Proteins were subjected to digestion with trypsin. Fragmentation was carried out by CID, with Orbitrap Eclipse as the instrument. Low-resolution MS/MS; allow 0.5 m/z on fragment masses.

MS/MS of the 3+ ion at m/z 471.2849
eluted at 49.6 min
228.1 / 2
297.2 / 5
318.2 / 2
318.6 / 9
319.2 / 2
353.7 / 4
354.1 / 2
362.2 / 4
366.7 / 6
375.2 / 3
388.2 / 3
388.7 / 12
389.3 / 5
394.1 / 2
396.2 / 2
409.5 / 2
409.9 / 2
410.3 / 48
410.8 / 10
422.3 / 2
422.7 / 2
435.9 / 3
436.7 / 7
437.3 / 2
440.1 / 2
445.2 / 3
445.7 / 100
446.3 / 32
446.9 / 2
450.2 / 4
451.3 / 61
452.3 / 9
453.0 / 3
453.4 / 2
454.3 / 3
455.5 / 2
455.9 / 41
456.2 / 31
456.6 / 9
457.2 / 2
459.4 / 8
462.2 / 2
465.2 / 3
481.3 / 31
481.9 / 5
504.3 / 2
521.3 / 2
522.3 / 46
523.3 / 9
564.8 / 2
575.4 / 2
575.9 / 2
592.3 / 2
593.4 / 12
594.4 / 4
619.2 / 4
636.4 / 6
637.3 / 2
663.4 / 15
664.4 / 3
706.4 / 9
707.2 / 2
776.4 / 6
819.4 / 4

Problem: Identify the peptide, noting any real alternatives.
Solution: [+304.2071]-TDAAINAK[+304.2071]
Chance of being right: 99%

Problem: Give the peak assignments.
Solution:
318.6  y3^2+
375.2  y4^2+
388.7  b5^2+
410.8  y5^2+
445.7  b6^2+
451.3  y1
452.3  y1 isotope
481.3  b7^2+
522.3  y2
523.3  y2 isotope
636.4  y3
637.3  y3 isotope
663.4  b4
664.4  b4 isotope
776.4  b5

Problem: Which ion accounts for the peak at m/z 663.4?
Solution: That's b4 at m/z 663.4, in other words the first 4 residues (TDAA), charge 1+.

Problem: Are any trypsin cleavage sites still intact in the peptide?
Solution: None.

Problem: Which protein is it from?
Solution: DNA-directed RNA polymerase subunit beta' (rpoC, A0ABY3WDV2), residues 1222 to 1229.

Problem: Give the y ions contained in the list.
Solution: y1, y2, y3, y4 and y5.